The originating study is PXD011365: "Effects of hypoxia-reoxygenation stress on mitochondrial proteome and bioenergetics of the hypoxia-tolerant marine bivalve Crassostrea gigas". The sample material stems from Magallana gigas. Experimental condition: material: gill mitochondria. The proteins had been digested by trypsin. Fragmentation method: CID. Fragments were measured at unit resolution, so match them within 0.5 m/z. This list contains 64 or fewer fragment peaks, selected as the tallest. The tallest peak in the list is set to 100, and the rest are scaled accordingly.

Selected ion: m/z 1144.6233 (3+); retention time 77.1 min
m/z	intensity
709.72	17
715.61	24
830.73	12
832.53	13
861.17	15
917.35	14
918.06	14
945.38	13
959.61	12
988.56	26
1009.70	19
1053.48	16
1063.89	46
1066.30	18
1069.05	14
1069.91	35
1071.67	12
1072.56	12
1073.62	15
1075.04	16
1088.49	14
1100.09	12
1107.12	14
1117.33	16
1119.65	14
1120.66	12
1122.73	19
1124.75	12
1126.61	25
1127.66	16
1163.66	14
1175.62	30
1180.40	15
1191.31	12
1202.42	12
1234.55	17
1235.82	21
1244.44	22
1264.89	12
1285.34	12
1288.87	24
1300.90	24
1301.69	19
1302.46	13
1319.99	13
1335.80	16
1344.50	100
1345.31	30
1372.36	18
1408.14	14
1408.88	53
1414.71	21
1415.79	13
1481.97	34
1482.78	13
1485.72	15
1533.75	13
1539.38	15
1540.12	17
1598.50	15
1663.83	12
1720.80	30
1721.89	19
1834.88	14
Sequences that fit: {"ILQDFKSLQDIIAILGMDELSEEDKLTVVR": "99%"}
Mods: none
Molecular formula: C152H255N37O50S
Measured neutral mass: 3430.848 Da
Residues whose order the peaks leave open: L2-Q3, M17-E19, K25-R30
Peak annotations:
715.61	y6
830.73	y7
832.53	b7 or y14++
861.17	y15++
945.38	b8
959.61	y8
1009.70	y18++
1066.30	y19++
1072.56	b19++
1073.62	b9
1088.49	y9
1107.12	y29+++
1122.73	y20++
1163.66	b21-H2O++
1175.62	y10
1180.40	y21++
1244.44	y22++
1288.87	y11
1300.90	y23++
1344.50	y24++
1408.14	y25++
1414.71	b12
1415.79	b12 isotope
1481.97	y26++
1485.72	b13
1539.38	y27++
1663.83	y14
1720.80	y15
1721.89	y15 isotope